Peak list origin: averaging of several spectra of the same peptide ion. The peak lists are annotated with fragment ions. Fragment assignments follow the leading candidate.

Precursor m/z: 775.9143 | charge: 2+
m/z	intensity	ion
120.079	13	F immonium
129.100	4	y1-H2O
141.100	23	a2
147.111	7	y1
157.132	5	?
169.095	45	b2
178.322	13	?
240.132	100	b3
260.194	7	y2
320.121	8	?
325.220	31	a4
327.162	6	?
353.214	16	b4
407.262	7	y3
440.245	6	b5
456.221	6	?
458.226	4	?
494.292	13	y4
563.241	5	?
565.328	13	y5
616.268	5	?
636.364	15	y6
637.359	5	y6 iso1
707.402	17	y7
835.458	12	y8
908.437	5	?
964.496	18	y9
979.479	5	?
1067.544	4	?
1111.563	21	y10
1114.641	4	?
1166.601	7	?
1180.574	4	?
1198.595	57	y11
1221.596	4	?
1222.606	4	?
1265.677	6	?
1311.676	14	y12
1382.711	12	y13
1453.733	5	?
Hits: {"PAAISFEQAAASFLK": "almost certain, 99%"}
Chemical formula: C72H111N17O21
Share of listed intensity explained: 82%
Bond coverage: 13 of 14
Protein's organism: Escherichia coli
Order not fixed by the main ion series: P1-A2

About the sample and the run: The sample was taken from Escherichia coli. Tandem mass spectra were obtained by HCD.